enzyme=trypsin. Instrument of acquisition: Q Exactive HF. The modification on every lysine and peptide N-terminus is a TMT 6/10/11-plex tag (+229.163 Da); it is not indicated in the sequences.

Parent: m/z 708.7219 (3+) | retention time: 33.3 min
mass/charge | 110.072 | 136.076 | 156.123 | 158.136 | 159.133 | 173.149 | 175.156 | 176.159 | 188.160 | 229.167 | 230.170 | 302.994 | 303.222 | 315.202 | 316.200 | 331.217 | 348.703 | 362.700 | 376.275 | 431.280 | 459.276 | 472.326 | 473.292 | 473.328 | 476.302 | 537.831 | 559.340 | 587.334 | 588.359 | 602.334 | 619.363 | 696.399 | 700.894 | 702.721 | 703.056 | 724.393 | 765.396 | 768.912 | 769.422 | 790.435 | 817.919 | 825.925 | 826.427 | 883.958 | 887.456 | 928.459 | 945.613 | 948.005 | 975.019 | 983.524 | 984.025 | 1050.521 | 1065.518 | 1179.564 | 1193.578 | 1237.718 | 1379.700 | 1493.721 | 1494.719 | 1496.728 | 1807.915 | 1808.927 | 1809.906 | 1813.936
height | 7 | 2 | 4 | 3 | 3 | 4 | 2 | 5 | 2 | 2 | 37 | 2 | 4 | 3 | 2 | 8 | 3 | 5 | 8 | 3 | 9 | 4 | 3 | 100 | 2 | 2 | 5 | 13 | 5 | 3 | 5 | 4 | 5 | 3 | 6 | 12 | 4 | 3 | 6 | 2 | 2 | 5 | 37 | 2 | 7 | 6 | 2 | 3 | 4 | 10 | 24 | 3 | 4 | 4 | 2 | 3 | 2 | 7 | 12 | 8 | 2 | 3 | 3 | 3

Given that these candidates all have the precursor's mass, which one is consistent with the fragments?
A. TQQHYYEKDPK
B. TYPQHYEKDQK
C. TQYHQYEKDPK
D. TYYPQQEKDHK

Candidate A, TQQHYYEKDPK. Match counts for b and y ions: 19 for A, 3 for B, 14 for C and 2 for D.

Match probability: 0.99
Fragment annotation: 376.275 [y_1], 473.328 [y_2], 588.359 [y_3], 945.613 [y_4], 537.831 [y_5^2], 1237.718 [y_6], 619.363 [y_6^2], 700.894 [y_7^2], 769.422 [y_8^2], 331.217 [b_1], 459.276 [b_2], 587.334 [b_3], 724.393 [b_4], 362.700 [b_4^2], 887.456 [b_5], 1050.521 [b_6], 1179.564 [b_7], 768.912 [b_8^2], 826.427 [b_9^2], 817.919 [b_9-NH3^2], 303.222 [a_1], 431.280 [a_2], 559.340 [a_3], 696.399 [a_4], 702.721 [prec-H2O^3], 703.056 [prec-NH3^3], 473.292 [int. KD], 602.334 [int. EKD], 765.396 [int. YEKD], 110.072 [imm H], 136.076 [imm Y], 230.170 [cleaved tag]